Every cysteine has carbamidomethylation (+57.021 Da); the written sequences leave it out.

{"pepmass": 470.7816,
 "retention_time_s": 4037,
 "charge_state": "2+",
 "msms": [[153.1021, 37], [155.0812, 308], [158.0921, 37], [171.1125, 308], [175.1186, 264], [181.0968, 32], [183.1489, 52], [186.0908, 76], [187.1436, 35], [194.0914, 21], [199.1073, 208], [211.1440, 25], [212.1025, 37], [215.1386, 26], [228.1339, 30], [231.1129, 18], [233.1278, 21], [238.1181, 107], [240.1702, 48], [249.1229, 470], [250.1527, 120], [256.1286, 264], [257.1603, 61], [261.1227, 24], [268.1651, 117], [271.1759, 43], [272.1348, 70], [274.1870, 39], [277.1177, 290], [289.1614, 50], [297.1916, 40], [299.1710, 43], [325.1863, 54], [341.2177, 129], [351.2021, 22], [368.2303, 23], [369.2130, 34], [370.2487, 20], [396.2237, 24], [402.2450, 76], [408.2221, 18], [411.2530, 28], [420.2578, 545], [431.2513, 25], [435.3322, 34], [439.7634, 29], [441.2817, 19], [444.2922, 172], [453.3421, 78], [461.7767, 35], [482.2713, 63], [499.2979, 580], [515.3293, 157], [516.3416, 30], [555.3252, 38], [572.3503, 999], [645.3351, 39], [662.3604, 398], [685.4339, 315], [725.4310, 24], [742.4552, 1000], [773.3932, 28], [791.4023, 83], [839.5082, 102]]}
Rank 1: TPGLGAGIVR 0.99
Chemical formula: C41H73N13O12 | Calculated monoisotopic mass: 939.5502 Da | Source protein: Phosphoribosylformylglycinamidine synthase subunit PurL (purL, Q5LS98) | Residues: 429-438 | Protein's organism: Ruegeria pomeroyi | Order not fixed by the main ion series: G7-I8
Explained peaks:
155.0812,internal PG
158.0921,y1-NH3
171.1125,a2
175.1186,y1
181.0968,b2-H2O
199.1073,b2
228.1339,a3
238.1181,b3-H2O
256.1286,b3
257.1603,y2-NH3
268.1651,internal PGL
274.1870,y2
299.1710,internal GLGA
325.1863,internal PGLG
341.2177,a4
351.2021,b4-H2O
369.2130,b4
396.2237,internal PGLGA
408.2221,b5-H2O
420.2578,y9++
444.2922,y4
461.7767,precursor-H2O++
515.3293,y5
555.3252,y6-NH3
572.3503,y6
685.4339,y7
725.4310,y8-NH3
742.4552,y8
839.5082,y9
Apparently also in the isolation window: FEYPINR (2+, m/z 469.74): b2 277.1177, y2 289.1614, y3 402.2450, y4 499.2979, y5 662.3604, y6 791.4023

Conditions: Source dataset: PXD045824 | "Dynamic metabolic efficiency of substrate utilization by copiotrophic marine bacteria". The study covers Alteromonas macleodii and Ruegeria pomeroyi DSS-3. Conditions of this sample: strain: DSS-3; material: cells; medium: acetate. The digestion used trypsin. Spectra from Orbitrap Fusion.